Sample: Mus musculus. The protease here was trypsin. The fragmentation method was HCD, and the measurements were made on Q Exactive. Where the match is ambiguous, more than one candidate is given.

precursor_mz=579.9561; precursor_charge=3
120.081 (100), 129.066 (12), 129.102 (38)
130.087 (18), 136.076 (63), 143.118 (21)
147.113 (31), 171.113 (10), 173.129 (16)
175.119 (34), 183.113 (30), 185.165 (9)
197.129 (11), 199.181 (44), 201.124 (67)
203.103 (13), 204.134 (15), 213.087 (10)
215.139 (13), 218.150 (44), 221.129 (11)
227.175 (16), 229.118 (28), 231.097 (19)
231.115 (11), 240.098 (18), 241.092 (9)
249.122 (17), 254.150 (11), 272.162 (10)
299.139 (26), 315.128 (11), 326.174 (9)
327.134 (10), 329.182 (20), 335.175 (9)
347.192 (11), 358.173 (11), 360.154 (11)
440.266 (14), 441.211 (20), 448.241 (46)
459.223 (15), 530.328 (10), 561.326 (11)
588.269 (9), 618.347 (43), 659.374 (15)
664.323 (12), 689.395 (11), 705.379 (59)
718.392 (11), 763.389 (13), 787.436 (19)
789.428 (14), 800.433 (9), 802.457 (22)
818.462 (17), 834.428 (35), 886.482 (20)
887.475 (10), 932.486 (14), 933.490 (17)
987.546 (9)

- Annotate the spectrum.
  [(147.113, "y1"), (218.150, "y2"), (347.192, "y3"), (448.241, "y4"), (561.326, "y5"), (618.347, "y6"), (705.379, "y7"), (818.462, "y8"), (933.490, "y9"), (229.118, "b2"), (129.102, "y1-H2O"), (130.087, "y1-NH3"), (329.182, "y3-H2O"), (272.162, "y5-H2O++"), (358.173, "b3-H2O"), (459.223, "b4-H2O"), (588.269, "b5-H2O"), (201.124, "a2"), (143.118, "GI-CO internal"), (171.113, "GI internal"), (197.129, "IT-H2O internal"), (203.103, "TE-CO internal"), (213.087, "TE-H2O internal"), (215.139, "IT internal"), (221.129, "FT-CO internal"), (231.097, "TE internal"), (231.115, "FT-H2O internal"), (249.122, "FT internal"), (315.128, "QAD internal"), (120.081, "immonium F")]

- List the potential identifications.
  EVFTEQADLSGITEAK
Confidence in the match: very strong, 99%
Likely also present: GNSLQEILER (2+, m/z 579.81): y1 175.119, y4 530.328, y5 659.374, y6 787.436, y8 987.546